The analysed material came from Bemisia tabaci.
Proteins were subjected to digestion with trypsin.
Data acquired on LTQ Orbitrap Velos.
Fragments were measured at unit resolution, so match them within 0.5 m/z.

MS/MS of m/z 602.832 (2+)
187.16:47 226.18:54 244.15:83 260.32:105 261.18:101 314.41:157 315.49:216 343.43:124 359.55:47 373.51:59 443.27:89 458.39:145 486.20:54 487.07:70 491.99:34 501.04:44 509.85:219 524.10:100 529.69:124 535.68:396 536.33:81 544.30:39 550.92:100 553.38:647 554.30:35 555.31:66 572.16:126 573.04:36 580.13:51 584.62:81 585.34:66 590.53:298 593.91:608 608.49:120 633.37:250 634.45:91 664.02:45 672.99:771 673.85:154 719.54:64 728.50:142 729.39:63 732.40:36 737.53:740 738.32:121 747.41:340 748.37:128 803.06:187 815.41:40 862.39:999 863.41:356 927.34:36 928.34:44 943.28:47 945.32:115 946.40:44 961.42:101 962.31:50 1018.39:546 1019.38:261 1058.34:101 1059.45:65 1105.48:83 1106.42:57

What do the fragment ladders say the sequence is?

The precursor has m/z 602.832 and charge 2+, which gives a neutral mass of 1203.649 Da.

y fragments, read from the C-terminus, starting with one water and one proton (19.018):
y2 260.32: +241.30 = a gap consistent with K/Q + L/I
y4 536.33: +276.01 = a gap consistent with E + F, or E + M(+15.99), or L/I + Y
y5 633.37: +97.04 = P
y6 747.41: +114.04 = N
y7 862.39: +114.98 = D
y8 961.42: +99.03 = V
y9 1018.39: +56.97 = G
y10 1105.48: +87.09 = S
Interval from the last y ion to the full peptide (MH+): 99.18 = V

b ladder as read from the N-terminus, with a proton (1.007) as the base:
b? 187.16: +186.15 = a gap consistent with W, or A + D, or E + G, or S + V
b? 244.15: +56.99 = G
b? 458.39: +214.24 = a gap consistent with D + V, or L/I + T
b? 572.16: +113.77 = N
b? 945.32: +373.16 = unidentified residues
b? 1058.34: +113.02 = L/I
What remains between the final b ion and the whole peptide (MH+, less water)? 128.31 = K/Q

So far the sequence reads VSGVDNP{276.01}L(K/Q), with masses in place of the unread parts. L is written for L/I.

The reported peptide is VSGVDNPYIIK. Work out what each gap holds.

276.01 = YI (calculated 276.147)
The peptide's calculated mass is 1203.650 Da.

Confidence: very high, 99%
Annotation: 187.16 -> b2; 226.18 -> b3-H2O; 244.15 -> b3; 260.32 -> y2; 458.39 -> b5; 509.85 -> y9²⁺; 536.33 -> y4; 553.38 -> y10²⁺; 555.31 -> b6-NH3; 572.16 -> b6; 573.04 -> b6 isotope; 593.91 -> precursor-H2O²⁺; 633.37 -> y5; 634.45 -> y5 isotope; 747.41 -> y6; 748.37 -> y6 isotope; 815.41 -> b8-NH3; 862.39 -> y7; 863.41 -> y7 isotope; 927.34 -> b9-H2O; 928.34 -> b9-NH3; 945.32 -> b9; 946.40 -> b9 isotope; 961.42 -> y8; 962.31 -> y8 isotope; 1018.39 -> y9; 1019.38 -> y9 isotope; 1058.34 -> b10; 1059.45 -> b10 isotope; 1105.48 -> y10; 1106.42 -> y10 isotope